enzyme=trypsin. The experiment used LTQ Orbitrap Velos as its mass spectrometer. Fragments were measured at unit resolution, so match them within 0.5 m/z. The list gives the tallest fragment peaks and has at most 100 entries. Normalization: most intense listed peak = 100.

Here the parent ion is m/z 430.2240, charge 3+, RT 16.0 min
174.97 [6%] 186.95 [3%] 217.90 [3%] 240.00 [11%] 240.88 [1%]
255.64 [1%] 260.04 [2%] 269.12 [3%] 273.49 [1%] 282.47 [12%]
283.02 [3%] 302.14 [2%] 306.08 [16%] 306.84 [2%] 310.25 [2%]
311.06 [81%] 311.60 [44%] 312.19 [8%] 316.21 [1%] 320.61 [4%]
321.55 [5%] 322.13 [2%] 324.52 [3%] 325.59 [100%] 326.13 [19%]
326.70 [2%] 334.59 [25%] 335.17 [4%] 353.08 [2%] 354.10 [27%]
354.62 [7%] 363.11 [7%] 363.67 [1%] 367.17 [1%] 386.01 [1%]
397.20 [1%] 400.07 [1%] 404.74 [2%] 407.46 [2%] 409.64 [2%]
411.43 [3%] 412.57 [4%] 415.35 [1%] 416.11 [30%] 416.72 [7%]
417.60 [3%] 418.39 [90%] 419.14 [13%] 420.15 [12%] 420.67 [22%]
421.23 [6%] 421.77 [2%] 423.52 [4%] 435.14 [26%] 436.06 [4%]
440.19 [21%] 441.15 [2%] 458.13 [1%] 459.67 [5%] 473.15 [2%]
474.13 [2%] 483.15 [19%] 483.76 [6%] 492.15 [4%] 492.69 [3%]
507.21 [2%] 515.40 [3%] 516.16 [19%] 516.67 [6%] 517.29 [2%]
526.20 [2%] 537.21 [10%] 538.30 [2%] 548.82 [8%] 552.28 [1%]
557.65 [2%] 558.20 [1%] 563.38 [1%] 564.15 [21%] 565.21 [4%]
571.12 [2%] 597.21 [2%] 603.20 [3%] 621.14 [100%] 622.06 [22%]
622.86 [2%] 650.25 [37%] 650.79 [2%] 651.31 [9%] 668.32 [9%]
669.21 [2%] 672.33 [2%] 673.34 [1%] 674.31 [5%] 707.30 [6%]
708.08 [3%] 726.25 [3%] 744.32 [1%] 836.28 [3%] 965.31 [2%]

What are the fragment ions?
[(174.97, "y1"), (240.00, "b2-H2O"), (282.47, "y4^2"), (306.08, "y2"), (311.06, "y5^2"), (325.59, "b6-H2O^2"), (334.59, "b6^2"), (354.10, "b3-NH3 or b7-H2O^2"), (363.11, "b7^2"), (416.11, "y7^2"), (419.14, "b8-NH3^2 or b8-H2O^2"), (435.14, "y3"), (436.06, "y3 13C"), (440.19, "b4-H2O"), (459.67, "y8^2"), (483.15, "b9-H2O^2"), (492.15, "b9^2"), (516.16, "y9^2"), (537.21, "b5-H2O"), (538.30, "b5-H2O 13C"), (548.82, "b10-H2O^2"), (564.15, "y4"), (565.21, "y4 13C"), (603.20, "y5-H2O"), (621.14, "y5"), (622.06, "y5 13C"), (668.32, "b6"), (669.21, "b6 13C"), (707.30, "b7-H2O")]

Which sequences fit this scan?
1. EKLSPLGEEMR (firm, 99%)

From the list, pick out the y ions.
y1, y2, y3, y4, y5, y7, y8 and y9.